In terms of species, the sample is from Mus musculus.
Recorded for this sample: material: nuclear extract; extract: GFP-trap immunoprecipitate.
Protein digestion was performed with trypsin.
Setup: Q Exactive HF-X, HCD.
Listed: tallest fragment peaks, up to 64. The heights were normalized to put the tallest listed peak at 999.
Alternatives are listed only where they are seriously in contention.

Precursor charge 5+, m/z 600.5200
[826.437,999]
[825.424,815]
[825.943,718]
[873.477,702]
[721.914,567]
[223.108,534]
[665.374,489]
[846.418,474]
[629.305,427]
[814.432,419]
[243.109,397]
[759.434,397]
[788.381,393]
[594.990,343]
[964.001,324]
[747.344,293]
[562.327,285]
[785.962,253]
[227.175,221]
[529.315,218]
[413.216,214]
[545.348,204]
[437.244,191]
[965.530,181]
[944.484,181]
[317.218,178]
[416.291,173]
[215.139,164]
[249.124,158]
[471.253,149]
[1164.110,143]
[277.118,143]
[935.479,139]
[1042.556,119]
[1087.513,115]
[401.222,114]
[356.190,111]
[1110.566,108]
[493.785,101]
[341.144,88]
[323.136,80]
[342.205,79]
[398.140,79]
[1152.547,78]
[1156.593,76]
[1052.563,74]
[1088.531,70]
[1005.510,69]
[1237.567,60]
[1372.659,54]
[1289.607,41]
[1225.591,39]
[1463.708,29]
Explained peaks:
m/z 826.437: y14++ 13C
m/z 825.943: y14++
m/z 759.434: y13-H2O++
m/z 788.381: b14-NH3++
m/z 964.001: y16++
m/z 227.175: b2+
m/z 317.218: y3+
m/z 416.291: y4+
m/z 1164.110: y20++
m/z 401.222: PFGV internal
m/z 342.205: b3+
m/z 1463.708: b13+
Sequence: LIDAMKPFGVFEDEEELNHRLVVLGK, 90%
Molecular formula: C136H216N34O40S
Calculated monoisotopic mass: 2997.5634 Da
Precursor error: +0.1 ppm
Share of listed intensity explained: 29%
Bonds covered: 8 of 25
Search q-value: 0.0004
Likely co-fragmented peptide: TTFDKLETDTHWVPVSWLHS, charge 4, m/z 600.55; its peaks: y2+ 243.109, y3+ 356.190, y5+ 629.305, y7+ 825.424, y9+ 1110.566, b10+ 1152.547, b11+ 1289.607